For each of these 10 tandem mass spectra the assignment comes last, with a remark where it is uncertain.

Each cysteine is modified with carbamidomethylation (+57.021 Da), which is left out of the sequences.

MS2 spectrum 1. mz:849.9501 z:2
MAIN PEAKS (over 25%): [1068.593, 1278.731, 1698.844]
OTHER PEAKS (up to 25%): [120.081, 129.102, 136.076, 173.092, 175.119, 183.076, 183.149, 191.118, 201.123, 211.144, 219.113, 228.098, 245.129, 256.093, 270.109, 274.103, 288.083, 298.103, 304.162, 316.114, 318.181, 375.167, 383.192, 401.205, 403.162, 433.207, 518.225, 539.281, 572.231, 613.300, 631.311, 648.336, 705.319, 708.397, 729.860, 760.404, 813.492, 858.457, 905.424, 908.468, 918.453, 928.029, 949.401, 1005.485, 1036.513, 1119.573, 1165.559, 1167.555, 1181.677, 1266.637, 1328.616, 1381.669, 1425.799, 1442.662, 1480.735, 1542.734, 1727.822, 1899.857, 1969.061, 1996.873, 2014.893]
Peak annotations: 1068.59 (y10), 1278.73 (y12), 858.46 (y8), 274.10 (b3), 120.08 (imm F), 256.09 (b3-H2O), 183.15 (int(PL-CO)), 1425.80 (y13), 211.14 (int(PL)), 613.30 (b6-H2O), 1181.68 (y11), 403.16 (b4-H2O), 201.12 (int(VT)), 518.23 (b5), 631.31 (b6), 245.13 (int(FP))
Call: DGTFPLPIGESVTVTR[+10.0083], probability 90%
Mods: a heavy SILAC label on R16
Protein match: Intercellular adhesion molecule 1 (ICAM1, P05362)
Observed mass: 1697.886 Da

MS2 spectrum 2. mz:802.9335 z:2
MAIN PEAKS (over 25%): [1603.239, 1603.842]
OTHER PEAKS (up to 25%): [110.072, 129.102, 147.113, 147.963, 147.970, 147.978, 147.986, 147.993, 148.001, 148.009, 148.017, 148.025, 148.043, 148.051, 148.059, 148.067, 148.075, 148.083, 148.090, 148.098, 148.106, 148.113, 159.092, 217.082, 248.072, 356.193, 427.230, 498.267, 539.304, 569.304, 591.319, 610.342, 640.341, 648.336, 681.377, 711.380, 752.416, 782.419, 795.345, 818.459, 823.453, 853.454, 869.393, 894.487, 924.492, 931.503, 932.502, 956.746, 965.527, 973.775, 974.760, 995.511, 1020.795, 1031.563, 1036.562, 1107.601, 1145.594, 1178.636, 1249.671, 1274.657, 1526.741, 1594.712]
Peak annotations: 965.53 (y13), 640.34 (b9), 569.30 (b8), 823.45 (y11), 894.49 (y12), 1107.60 (y15), 1036.56 (y14), 498.27 (b7), 1178.64 (y16), 752.42 (y10), 711.38 (b10), 427.23 (b6), 782.42 (b11), 356.19 (b5), 681.38 (y9), 1249.67 (y17), 539.30 (y7), 924.49 (b13), 853.45 (b12), 610.34 (y8)
Call: AAAAAAAAAAAAAAAGAGAGAK[+8.0142], probability 99%
Mods: a heavy SILAC label on K22
Protein match: Solute carrier family 12 member 2 (SLC12A2, P55011)
Observed mass: 1603.852 Da

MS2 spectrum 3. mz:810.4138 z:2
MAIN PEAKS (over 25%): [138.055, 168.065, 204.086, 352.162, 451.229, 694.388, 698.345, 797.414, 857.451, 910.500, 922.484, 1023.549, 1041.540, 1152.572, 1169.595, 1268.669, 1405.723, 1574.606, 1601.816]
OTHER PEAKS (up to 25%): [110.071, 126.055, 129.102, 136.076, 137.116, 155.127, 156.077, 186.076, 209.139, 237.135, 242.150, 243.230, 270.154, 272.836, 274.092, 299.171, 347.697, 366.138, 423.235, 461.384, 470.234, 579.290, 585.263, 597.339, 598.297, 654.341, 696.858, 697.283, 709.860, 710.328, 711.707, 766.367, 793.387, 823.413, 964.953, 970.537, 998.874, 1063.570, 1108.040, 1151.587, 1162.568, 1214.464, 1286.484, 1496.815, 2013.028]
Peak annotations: 1405.72 (y12), 352.16 (b3), 1169.60 (y10), 1268.67 (y11), 1041.54 (y9), 451.23 (b4), 922.48 (b8), 1152.57 (y10-NH3), 698.35 (y6), 797.41 (y7), 910.50 (y8), 110.07 (imm H), 823.41 (b7), 579.29 (b5), 710.33 (b6), 423.24 (a4), 137.12 (y1-H2O), 585.26 (y5), 470.23 (y4), 270.15 (y2), 155.13 (y1), 237.14 (int(HV)), 209.14 (int(HV-CO)), 1151.59 (y10-H2O)
Call: VDHVQMIVLDEADK[+8.0142], probability 99%
Mods: a heavy SILAC label on K14
Protein match: Probable ATP-dependent RNA helicase DDX6 (DDX6, P26196)
Observed mass: 1618.813 Da

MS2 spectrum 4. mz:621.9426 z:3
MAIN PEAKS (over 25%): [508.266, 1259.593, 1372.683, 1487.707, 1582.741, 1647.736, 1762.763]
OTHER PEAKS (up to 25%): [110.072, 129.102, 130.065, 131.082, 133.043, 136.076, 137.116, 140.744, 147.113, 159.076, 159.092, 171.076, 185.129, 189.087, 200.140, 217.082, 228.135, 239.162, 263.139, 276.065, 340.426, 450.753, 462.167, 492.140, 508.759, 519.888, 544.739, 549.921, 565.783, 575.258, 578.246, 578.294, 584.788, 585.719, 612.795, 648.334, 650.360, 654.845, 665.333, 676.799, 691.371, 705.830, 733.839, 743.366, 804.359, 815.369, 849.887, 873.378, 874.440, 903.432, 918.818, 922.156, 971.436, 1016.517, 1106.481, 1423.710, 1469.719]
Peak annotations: 1647.74 (y13), 1487.71 (y12), 1372.68 (y11), 1259.59 (y10), 1762.76 (y14), 508.27 (y8++), 217.08 (b2), 1423.71 (y12-CH4SO), 565.78 (y9++), 189.09 (a2), 185.13 (y1), 133.04 (imm C(cam)), 492.14 (b4), 815.37 (y13-H2O++), 873.38 (y14-NH3++), 549.92 (y13+++), 276.07 (int(DC)), 450.75 (y7++)
Call: TDCDIEDDR[+10.0083]LAAM[+15.9949]FR[+10.0083], probability 99%
Mods: a heavy SILAC label on R9, oxidation on M13 and a heavy SILAC label on R15
Protein match: Acetyl-CoA carboxylase 1 (ACACA, Q13085)
Observed mass: 1862.806 Da

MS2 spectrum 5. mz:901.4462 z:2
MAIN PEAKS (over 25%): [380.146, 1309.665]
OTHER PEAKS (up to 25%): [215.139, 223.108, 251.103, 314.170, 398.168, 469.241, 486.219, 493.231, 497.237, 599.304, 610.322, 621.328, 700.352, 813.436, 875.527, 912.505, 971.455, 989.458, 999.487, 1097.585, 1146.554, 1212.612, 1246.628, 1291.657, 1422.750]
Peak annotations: 1309.67 (y11), 380.15 (b3), 251.10 (b2), 223.11 (a2), 1422.75 (y12), 493.23 (b4), 621.33 (b5), 1291.66 (y11-H2O)
Call: VEEIKGEVCNM[+15.9949]ISKK, carrying a sodium ion in place of a proton (+21.982 Da) at an undetermined site, probability 40%
Observed mass: 1800.878 Da

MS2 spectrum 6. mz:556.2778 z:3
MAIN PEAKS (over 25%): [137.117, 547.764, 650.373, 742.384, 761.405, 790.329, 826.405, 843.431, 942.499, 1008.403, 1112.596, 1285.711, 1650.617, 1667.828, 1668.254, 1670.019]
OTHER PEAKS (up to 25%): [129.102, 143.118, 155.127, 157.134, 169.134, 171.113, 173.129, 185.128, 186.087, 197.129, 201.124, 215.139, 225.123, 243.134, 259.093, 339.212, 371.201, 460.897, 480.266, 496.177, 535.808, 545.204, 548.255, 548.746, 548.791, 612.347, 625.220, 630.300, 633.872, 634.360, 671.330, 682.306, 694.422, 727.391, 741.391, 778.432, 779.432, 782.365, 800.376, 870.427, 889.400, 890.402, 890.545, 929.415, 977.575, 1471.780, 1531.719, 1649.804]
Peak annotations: 650.37 (y6), 790.33 (b6), 761.41 (y7-NH3), 137.12 (y1-H2O), 778.43 (y7), 480.27 (y4), 155.13 (y1), 630.30 (b5), 889.40 (b7)
Call: K[+8.0142]YNTDCVQGLTHSK[+8.0142], probability 85%
Mods: a heavy SILAC label on K1 and a heavy SILAC label on K14
Protein match: Sodium/potassium-transporting ATPase subunit alpha-3 (ATP1A3, P13637)
Observed mass: 1665.812 Da

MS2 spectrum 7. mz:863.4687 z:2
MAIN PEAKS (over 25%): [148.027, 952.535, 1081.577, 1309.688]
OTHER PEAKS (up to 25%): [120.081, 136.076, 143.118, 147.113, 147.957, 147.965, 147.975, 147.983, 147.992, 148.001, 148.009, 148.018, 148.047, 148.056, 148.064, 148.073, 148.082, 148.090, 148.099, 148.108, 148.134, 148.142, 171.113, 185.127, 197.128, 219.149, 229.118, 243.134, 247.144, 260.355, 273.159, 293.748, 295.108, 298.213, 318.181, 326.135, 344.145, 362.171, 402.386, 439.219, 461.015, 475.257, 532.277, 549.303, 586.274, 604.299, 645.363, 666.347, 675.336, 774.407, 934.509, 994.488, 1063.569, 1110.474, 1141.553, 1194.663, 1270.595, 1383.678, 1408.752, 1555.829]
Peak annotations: 952.54 (y8), 1309.69 (y11), 1081.58 (y9), 1194.66 (y10), 318.18 (b3), 362.17 (int(FVD)), 120.08 (imm F), 171.11 (b2), 1408.75 (y12), 219.15 (int(VF-CO)), 532.28 (b5), 143.12 (a2), 243.13 (int(LE)), 247.14 (int(VF)), 645.36 (b6), 1063.57 (y9-H2O), 1555.83 (y13), 185.13 (y1), 475.26 (int(FVDL)), 229.12 (int(DL)), 774.41 (b7), 298.21 (y2)
Call: AVFVDLEPTVIDEIR[+10.0083], probability 99%
Mods: a heavy SILAC label on R15
Protein match: Tubulin alpha-4A chain (TUBA4A, P68366)
Observed mass: 1724.923 Da

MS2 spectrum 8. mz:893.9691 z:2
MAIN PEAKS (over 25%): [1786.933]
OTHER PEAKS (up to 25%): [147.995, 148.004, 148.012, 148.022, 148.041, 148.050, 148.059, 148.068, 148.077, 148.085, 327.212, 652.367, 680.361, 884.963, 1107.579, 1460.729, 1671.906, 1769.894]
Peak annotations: 1786.93 (prec), 1107.58 (y10), 680.36 (b6), 1671.91 (y15), 884.96 (prec-H2O++), 1460.73 (b13), 652.37 (a6), 327.21 (y3)
Call: DR[+10.0083]EVGIPPEQSLETAK[+8.0142], probability 60%
Observed mass: 1785.924 Da

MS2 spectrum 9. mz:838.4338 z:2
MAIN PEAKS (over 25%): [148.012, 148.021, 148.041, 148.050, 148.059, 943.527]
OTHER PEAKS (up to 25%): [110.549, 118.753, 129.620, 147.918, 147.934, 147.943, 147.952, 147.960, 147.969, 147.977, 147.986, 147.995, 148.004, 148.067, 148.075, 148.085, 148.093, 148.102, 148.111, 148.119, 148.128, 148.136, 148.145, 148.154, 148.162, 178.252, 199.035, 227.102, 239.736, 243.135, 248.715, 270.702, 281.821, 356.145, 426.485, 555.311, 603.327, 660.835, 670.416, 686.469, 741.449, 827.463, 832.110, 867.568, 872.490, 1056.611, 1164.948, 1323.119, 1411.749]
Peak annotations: 943.53 (y9), 1411.75 (y13), 741.45 (y7), 1056.61 (y10), 872.49 (y8), 670.42 (y6)
Call: YTPEEIAMATVTALR[+10.0083], probability 90%
Mods: a heavy SILAC label on R15
Protein match: Fructose-bisphosphate aldolase C (ALDOC, P09972)
Observed mass: 1674.853 Da

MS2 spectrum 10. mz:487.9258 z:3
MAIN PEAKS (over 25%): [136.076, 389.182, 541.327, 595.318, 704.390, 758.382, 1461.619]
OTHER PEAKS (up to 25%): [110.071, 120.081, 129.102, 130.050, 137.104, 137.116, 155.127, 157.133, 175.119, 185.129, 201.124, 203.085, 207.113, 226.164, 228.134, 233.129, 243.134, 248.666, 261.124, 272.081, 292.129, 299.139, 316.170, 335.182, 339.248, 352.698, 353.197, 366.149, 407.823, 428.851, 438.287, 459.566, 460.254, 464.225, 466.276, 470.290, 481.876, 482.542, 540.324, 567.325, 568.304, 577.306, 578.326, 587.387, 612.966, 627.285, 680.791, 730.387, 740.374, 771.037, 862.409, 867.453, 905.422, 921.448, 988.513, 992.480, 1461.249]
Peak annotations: 136.08 (imm Y), 541.33 (y5), 704.39 (y6), 758.38 (b6), 595.32 (b5), 470.29 (y4), 867.45 (y7), 466.28 (b4), 339.25 (y3), 226.16 (y2), 155.13 (y1), 577.31 (b5-H2O), 137.12 (y1-H2O), 316.17 (int(AML)), 740.37 (b6-H2O), 921.45 (b7), 730.39 (a6), 352.70 (y6++), 366.15 (int(YAM)), 567.33 (a5), 243.13 (int(EI)), 185.13 (int(LA)), 157.13 (int(LA-CO)), 992.48 (b8), 335.18 (b3-H2O), 203.09 (int(AM))
Call: K[+8.0142]SEIEYYAMLAK[+8.0142], probability 99%
Mods: a heavy SILAC label on K1 and a heavy SILAC label on K12
Protein match: Large ribosomal subunit protein eL30 (RPL30, P62888)
Observed mass: 1460.756 Da

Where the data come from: Organism of origin: Homo sapiens. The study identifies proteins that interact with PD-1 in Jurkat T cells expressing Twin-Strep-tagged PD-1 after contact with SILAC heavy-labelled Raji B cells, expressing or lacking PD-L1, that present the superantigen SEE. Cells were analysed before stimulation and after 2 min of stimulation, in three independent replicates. The proteins were cleaved with trypsin. The mass spectrometer was Orbitrap Fusion Lumos. Fragment m/z values are singly charged equivalents where a charge could be assigned, and as recorded otherwise.